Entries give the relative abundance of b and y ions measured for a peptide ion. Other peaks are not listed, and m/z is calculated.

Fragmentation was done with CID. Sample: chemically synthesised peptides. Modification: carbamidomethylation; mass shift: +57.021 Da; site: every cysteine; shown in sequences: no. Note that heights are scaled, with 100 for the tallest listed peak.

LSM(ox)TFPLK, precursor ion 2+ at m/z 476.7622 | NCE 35
[
147.113 [13.00] <y1>,
201.123 [30.00] <b2>,
260.197 [8.00] <y2>,
303.186 [2.00] <y5^2>,
348.159 [11.00] <b3>,
357.250 [77.98] <y3>,
376.704 [58.98] <y6^2>,
420.220 [45.00] <y7^2>,
449.206 [24.00] <b4>,
504.318 [27.00] <y4>,
596.275 [15.00] <b5>,
605.366 [56.01] <y5>,
693.328 [5.00] <b6>,
752.401 [100.00] <y6>,
806.412 [18.99] <b7>,
839.433 [52.98] <y7>
]

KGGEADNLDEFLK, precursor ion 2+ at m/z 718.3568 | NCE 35
[
243.145 [10.00] <b3>,
260.197 [16.00] <y2>,
372.188 [7.00] <b4>,
382.713 [1.00] <y6^2>,
393.193 [2.00] <b8^2>,
407.265 [41.99] <y3>,
439.735 [3.00] <y7^2>,
443.225 [4.00] <b5>,
450.707 [4.00] <b9^2>,
497.248 [2.00] <y8^2>,
515.228 [5.00] <b10^2>,
532.767 [2.00] <y9^2>,
536.308 [87.99] <y4>,
558.252 [16.00] <b6>,
588.762 [7.00] <b11^2>,
597.288 [3.00] <y10^2>,
625.799 [2.00] <y11^2>,
645.304 [7.00] <b12^2>,
651.335 [56.98] <y5>,
654.309 [14.00] <y12^2>,
672.295 [58.98] <b7>,
764.419 [100.00] <y6>,
785.379 [33.01] <b8>,
878.462 [1.00] <y7>,
900.406 [60.99] <b9>,
993.489 [2.00] <y8>,
1029.448 [37.99] <b10>,
1064.526 [1.00] <y9>,
1176.517 [41.99] <b11>,
1193.568 [66.99] <y10>,
1289.601 [49.00] <b12>,
1307.611 [3.00] <y12>
]

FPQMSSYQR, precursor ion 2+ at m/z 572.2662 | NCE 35
[
175.119 [1.00] <y1>,
245.128 [6.00] <b2>,
303.178 [4.00] <y2>,
320.656 [1.00] <y5^2>,
373.187 [5.00] <b3>,
450.206 [6.00] <y7^2>,
466.241 [7.00] <y3>,
498.732 [100.00] <y8^2>,
504.228 [9.00] <b4>,
553.273 [13.00] <y4>,
591.260 [2.00] <b5>,
640.305 [30.00] <y5>,
678.292 [1.00] <b6>,
771.345 [29.00] <y6>,
899.404 [27.00] <y7>,
969.413 [1.00] <b8>,
996.457 [2.00] <y8>
]

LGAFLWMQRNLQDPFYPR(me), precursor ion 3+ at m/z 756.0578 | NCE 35
[
242.150 [2.00] <b3>,
286.187 [6.00] <y2>,
347.190 [16.00] <y5^2>,
389.218 [12.00] <b4>,
404.703 [3.00] <y6^2>,
449.251 [5.00] <y3>,
468.732 [4.00] <y7^2>,
502.302 [14.00] <b5>,
525.274 [1.00] <y8^2>,
552.295 [8.00] <b9^2>,
582.296 [3.00] <y9^2>,
596.319 [6.00] <y4>,
609.316 [26.00] <b10^2>,
660.346 [26.00] <y10^2>,
665.858 [48.00] <b11^2>,
688.382 [18.01] <b6>,
693.372 [81.01] <y5>,
724.376 [42.99] <y11^2>,
729.887 [54.00] <b12^2>,
787.401 [39.99] <b13^2>,
789.896 [49.00] <y12^2>,
808.399 [50.00] <y6>,
819.422 [10.00] <b7>,
835.927 [1.00] <b14^2>,
882.936 [100.00] <y13^2>,
909.461 [6.00] <b15^2>,
936.457 [37.99] <y7>,
939.478 [43.99] <y14^2>,
947.481 [7.00] <b8>,
990.993 [5.00] <b16^2>,
1013.012 [17.00] <y15^2>,
1048.530 [4.00] <y16^2>,
1049.542 [5.00] <y8>,
1077.041 [2.00] <y17^2>,
1103.582 [3.00] <b9>,
1163.584 [3.00] <y9>,
1217.625 [4.00] <b10>,
1330.709 [4.00] <b11>,
1458.767 [1.00] <b12>,
1573.794 [5.00] <b13>
]

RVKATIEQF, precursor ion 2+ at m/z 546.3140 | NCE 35
[
166.086 [5.33] <y1>,
228.158 [2.67] <b4^2>,
256.177 [8.00] <b2>,
294.145 [20.00] <y2>,
335.224 [4.00] <b6^2>,
384.272 [17.33] <b3>,
399.745 [9.33] <b7^2>,
423.187 [9.33] <y3>,
455.309 [97.31] <b4>,
463.775 [93.31] <b8^2>,
536.271 [2.67] <y4>,
556.357 [8.00] <b5>,
637.319 [4.00] <y5>,
669.441 [58.64] <b6>,
708.356 [4.00] <y6>,
798.483 [100.00] <b7>,
836.451 [2.67] <y7>,
926.542 [6.67] <b8>
]

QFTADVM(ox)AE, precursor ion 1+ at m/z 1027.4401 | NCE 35
[
366.133 [33.89] <y3>,
448.219 [3.39] <b4>,
465.201 [16.94] <y4>,
563.246 [15.26] <b5>,
580.228 [16.94] <y5>,
651.265 [18.64] <y6>,
662.314 [59.33] <b6>,
752.313 [52.54] <y7>,
809.350 [57.62] <b7>,
880.387 [100.00] <b8>,
899.382 [3.39] <y8>
]

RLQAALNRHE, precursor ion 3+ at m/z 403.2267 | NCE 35
[
148.060 [14.61] <y1>,
199.629 [5.62] <b3^2>,
235.148 [5.62] <b4^2>,
270.192 [17.98] <b2>,
278.135 [7.87] <y4^2>,
285.119 [6.74] <y2>,
327.208 [2.25] <b6^2>,
334.677 [24.72] <y5^2>,
370.196 [15.73] <y6^2>,
398.251 [4.50] <b3>,
441.220 [28.10] <y3>,
462.280 [31.47] <b8^2>,
469.288 [64.06] <b4>,
526.286 [5.62] <y9^2>,
530.810 [100.00] <b9^2>,
540.325 [80.91] <b5>,
555.263 [68.55] <y4>,
653.409 [6.74] <b6>,
668.347 [37.08] <y5>,
739.385 [5.62] <y6>,
810.422 [3.37] <y7>,
923.553 [1.12] <b8>
]

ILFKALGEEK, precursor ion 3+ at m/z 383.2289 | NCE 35
[
227.175 [8.00] <b2>,
276.155 [3.00] <y2>,
461.256 [100.00] <y8^2>,
517.798 [24.00] <y9^2>,
646.341 [4.00] <y6>
]

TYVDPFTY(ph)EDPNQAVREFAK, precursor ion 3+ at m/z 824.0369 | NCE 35
[
265.118 [28.73] <b2>,
364.187 [11.70] <b3>,
365.218 [3.19] <y3>,
410.737 [1.06] <y7^2>,
479.214 [22.34] <b4>,
576.266 [1.06] <b5>,
580.315 [45.74] <y10^2>,
637.828 [5.32] <y11^2>,
650.362 [2.13] <y5>,
702.349 [4.26] <y12^2>,
723.335 [4.26] <b6>,
749.430 [2.13] <y6>,
874.388 [8.51] <y14^2>,
948.526 [48.94] <y8>,
988.925 [4.26] <b16^2>,
996.449 [100.00] <y16^2>,
1053.446 [2.13] <b17^2>,
1103.496 [70.23] <y18^2>,
1159.622 [11.70] <y10>,
1185.028 [2.13] <y19^2>,
1311.482 [5.32] <b10>
]

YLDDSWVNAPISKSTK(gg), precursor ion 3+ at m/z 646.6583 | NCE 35
[
261.156 [4.00] <y1>,
277.155 [8.00] <b2>,
332.685 [1.00] <y5^2>,
362.203 [1.00] <y2>,
389.227 [3.00] <y6^2>,
392.182 [3.00] <b3>,
437.753 [11.00] <y7^2>,
473.272 [5.00] <y8^2>,
507.209 [4.00] <b4>,
530.293 [6.00] <y9^2>,
577.330 [50.00] <y4>,
579.828 [9.00] <y10^2>,
594.241 [4.00] <b5>,
664.362 [5.00] <y5>,
672.867 [4.00] <y11^2>,
716.383 [9.00] <y12^2>,
745.370 [2.00] <b13^2>,
773.897 [5.00] <y13^2>,
777.446 [4.00] <y6>,
780.320 [5.00] <b6>,
788.886 [15.00] <b14^2>,
831.410 [100.00] <y14^2>,
839.410 [5.00] <b15^2>,
874.499 [30.00] <y7>,
879.388 [3.00] <b7>,
887.952 [8.00] <y15^2>,
945.536 [2.00] <y8>,
993.431 [3.00] <b8>,
1059.579 [4.00] <y9>,
1064.468 [3.00] <b9>
]

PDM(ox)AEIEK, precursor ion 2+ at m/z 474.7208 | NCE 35
[
147.113 [14.28] <y1>,
213.087 [38.09] <b2>,
276.155 [9.52] <y2>,
360.122 [23.80] <b3>,
389.239 [100.00] <y3>,
426.194 [9.52] <y7^2>,
431.159 [19.04] <b4>,
518.282 [14.28] <y4>,
560.202 [42.85] <b5>,
589.319 [38.09] <y5>,
673.286 [19.04] <b6>,
736.355 [42.85] <y6>,
802.329 [23.80] <b7>,
851.382 [57.13] <y7>
]